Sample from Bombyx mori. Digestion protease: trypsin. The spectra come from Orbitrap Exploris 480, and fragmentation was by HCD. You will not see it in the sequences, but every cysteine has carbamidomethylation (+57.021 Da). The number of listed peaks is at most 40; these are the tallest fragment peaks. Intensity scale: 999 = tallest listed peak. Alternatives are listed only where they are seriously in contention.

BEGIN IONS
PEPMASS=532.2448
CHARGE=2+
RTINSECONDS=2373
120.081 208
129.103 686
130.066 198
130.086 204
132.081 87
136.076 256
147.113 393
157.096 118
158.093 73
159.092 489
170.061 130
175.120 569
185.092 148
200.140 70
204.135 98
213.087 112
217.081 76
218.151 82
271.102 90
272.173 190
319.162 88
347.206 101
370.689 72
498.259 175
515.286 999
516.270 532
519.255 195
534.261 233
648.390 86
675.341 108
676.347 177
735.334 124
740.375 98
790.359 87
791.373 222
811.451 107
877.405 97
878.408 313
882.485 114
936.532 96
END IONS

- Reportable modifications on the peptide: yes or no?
  Nope.

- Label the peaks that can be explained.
  y1 = 175.120; y3 = 347.206; y5 = 519.255; y7 = 675.341; y9 = 877.405; y1-17 = 158.093; Imm-W = 159.092

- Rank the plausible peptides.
  WSDGVGDTAR
Certainty: 99%